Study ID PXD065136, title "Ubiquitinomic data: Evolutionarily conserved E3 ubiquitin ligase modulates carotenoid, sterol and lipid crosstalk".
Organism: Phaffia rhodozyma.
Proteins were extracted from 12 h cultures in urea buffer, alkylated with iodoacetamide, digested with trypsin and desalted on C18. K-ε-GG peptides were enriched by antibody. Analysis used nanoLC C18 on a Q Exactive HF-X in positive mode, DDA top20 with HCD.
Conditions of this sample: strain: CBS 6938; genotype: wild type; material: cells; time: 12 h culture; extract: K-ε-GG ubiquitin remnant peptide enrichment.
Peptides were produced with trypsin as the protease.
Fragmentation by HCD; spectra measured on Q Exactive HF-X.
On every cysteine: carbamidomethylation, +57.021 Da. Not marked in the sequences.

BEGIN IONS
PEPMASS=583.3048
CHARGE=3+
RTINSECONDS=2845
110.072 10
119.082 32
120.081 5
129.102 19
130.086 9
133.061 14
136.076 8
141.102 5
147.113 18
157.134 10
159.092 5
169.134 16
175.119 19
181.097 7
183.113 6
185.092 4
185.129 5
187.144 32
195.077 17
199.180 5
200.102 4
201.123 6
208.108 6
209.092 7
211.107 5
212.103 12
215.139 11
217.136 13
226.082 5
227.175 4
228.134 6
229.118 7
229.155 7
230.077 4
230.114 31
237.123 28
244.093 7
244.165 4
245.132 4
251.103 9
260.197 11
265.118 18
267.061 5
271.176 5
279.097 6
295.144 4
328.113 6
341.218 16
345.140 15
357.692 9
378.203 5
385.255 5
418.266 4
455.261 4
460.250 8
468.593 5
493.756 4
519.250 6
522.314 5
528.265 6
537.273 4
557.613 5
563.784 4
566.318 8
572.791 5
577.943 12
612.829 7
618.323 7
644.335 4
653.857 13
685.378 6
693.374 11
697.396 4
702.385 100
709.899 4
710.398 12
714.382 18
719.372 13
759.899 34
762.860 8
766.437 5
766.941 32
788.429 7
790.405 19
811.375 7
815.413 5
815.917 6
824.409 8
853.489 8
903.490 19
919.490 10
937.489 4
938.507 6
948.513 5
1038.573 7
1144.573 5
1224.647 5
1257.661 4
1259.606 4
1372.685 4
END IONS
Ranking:
1. TQDPTTRPSFQASALK	0.99
Elemental formula: C75H122N22O26 | Theoretical neutral mass: 1746.8901 Da | Precursor mass error: +1.4 ppm | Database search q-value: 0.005 | Source protein: Tetratricopeptide repeat-containing domain (A0A0F7SI76) | Species: Phaffia rhodozyma | Precursor neutral mass: 1746.893 Da | Order not shown by the fragments: T1-Q2, T5-R7, P8-Q11, S13-A14
Labelled peaks:
m/z 120.081: immonium F
m/z 129.102: y1-H2O
m/z 130.086: y1-NH3
m/z 147.113: y1
m/z 201.123: y4-NH3++
m/z 212.103: b2-H2O
m/z 230.114: b2
m/z 260.197: y2
m/z 328.113: b3-NH3
m/z 345.140: b3
m/z 418.266: y4
m/z 468.593: y13+++
m/z 653.857: y12++
m/z 693.374: y13-H2O++
m/z 702.385: y13++
m/z 759.899: y14++
m/z 815.413: y15-NH3++
m/z 815.917: y15-NH3++ isotope
m/z 948.513: y9
m/z 1259.606: b11
Probably mixed in: TYLATVTENR [z=2] - y1 175.119, b2 265.118, b3 378.203, y4 519.250, y5 618.323, y6 719.372, y7 790.405, y8 903.490